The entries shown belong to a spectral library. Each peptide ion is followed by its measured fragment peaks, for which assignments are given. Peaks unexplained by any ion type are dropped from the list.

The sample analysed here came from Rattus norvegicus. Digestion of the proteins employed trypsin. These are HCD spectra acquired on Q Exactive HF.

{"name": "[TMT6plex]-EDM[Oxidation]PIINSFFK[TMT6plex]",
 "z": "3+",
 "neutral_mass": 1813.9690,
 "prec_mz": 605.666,
 "peak_list": [[120.081, 47, "immonium F"], [202.083, 9, "int(NS)"], [230.171, 27, "whole tag"], [376.276, 68, "y1"], [474.239, 21, "b2"], [523.345, 75, "y2"], [557.276, 10, "b3-CH4SO"], [621.276, 100, "b3"], [670.414, 21, "y3"], [757.448, 19, "y4"], [767.412, 13, "b5-CH4SO"], [803.416, 9, "a5"], [831.410, 31, "b5"], [854.468, 10, "y5-NH3"], [871.489, 30, "y5"], [944.493, 7, "b6"], [967.543, 7, "y6-NH3"], [984.574, 14, "y6"]]}
Chance of being right: 99%

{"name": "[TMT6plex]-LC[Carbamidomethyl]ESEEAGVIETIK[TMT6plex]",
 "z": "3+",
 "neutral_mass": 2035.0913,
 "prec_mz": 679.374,
 "peak_list": [[102.055, 17, "immonium E"], [230.171, 36, "whole tag"], [376.276, 100, "y1"], [489.361, 46, "y2"], [590.409, 43, "y3"], [832.536, 21, "y5"], [848.404, 15, "b5"], [977.448, 15, "b6"], [1105.511, 58, "b8"], [1204.576, 25, "b9"]]}
Chance of being right: 99%

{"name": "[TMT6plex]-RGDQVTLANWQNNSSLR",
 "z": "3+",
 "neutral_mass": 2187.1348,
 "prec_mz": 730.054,
 "peak_list": [[159.092, 62, "immonium W"], [175.119, 38, "y1"], [230.171, 67, "whole tag"], [279.664, 71, "b3²⁺"], [343.695, 21, "b4²⁺"], [393.227, 25, "b5²⁺"], [434.748, 26, "b6-H2O²⁺"], [443.751, 80, "b6²⁺"], [491.290, 21, "b7-H2O²⁺"], [500.295, 78, "b7²⁺"], [535.812, 83, "b8²⁺"], [558.324, 20, "b3"], [576.315, 21, "y5"], [592.833, 95, "b9²⁺"], [673.334, 24, "y6-NH3"], [685.874, 19, "b10²⁺"], [690.353, 91, "y6"], [724.379, 100, "precursor-NH3³⁺"], [801.385, 23, "y7-NH3"], [818.412, 93, "y7"], [886.495, 20, "b6"], [1004.491, 49, "y8"], [1070.614, 21, "b8"], [1118.530, 58, "y9"], [1184.664, 46, "b9"], [1189.571, 51, "y10"]]}
Chance of being right: 99%

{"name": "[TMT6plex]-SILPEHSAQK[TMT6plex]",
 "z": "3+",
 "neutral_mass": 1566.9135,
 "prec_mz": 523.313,
 "peak_list": [[110.072, 100, "immonium H"], [225.099, 7, "int(HS)"], [227.102, 4, "int(PE)"], [230.171, 17, "whole tag"], [317.203, 4, "b1"], [364.163, 4, "int(PEH)"], [376.275, 21, "y1"], [391.229, 8, "y5-H2O²⁺"], [400.234, 8, "y5²⁺"], [402.293, 3, "a2"], [430.287, 19, "b2"], [453.768, 14, "b6²⁺"], [487.308, 6, "y2-NH3"], [488.277, 8, "b7-H2O²⁺"], [497.282, 7, "b7²⁺"], [504.337, 23, "y2"], [515.375, 3, "a3"], [517.308, 8, "precursor-H2O³⁺"], [517.641, 9, "precursor-NH3³⁺"], [543.371, 55, "b3"], [575.372, 38, "y3"], [644.394, 4, "y4-H2O"], [662.405, 57, "y4"], [741.473, 11, "a5"], [769.468, 58, "b5"], [799.461, 6, "y5"], [1025.554, 3, "y7"]]}
Chance of being right: 99%

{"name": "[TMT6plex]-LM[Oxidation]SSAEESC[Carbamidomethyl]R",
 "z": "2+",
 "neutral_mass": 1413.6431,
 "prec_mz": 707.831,
 "peak_list": [[158.093, 3, "y1-NH3"], [175.120, 12, "y1"], [230.171, 18, "whole tag"], [315.261, 7, "a1"], [318.123, 3, "y2-NH3"], [343.257, 7, "b1"], [422.181, 5, "y3"], [551.226, 5, "y4"], [675.831, 100, "precursor-CH4SO²⁺"], [698.828, 4, "precursor-H2O²⁺"], [838.339, 3, "y7"], [929.486, 4, "b7-CH4SO"]]}
Chance of being right: 99%

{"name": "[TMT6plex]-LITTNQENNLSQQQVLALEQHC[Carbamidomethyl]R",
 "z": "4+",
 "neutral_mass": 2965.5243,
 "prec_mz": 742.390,
 "peak_list": [[101.072, 41, "immonium Q"], [110.072, 74, "immonium H"], [175.120, 34, "y1"], [216.098, 29, "int(TN)"], [230.171, 45, "whole tag"], [335.150, 28, "y2"], [343.255, 44, "b1"], [456.340, 69, "b2"], [472.212, 42, "y3"], [557.388, 86, "b3"], [600.268, 41, "y4"], [640.426, 33, "b4-H2O"], [658.437, 68, "b4"], [729.310, 55, "y5"], [772.482, 61, "b5"], [798.902, 54, "y13²⁺"], [842.396, 59, "y6"], [900.541, 34, "b6"], [913.435, 100, "y7"], [1026.518, 91, "y8"], [1029.581, 23, "b7"], [1125.585, 33, "y9"], [1253.642, 22, "y10"]]}
Chance of being right: 99%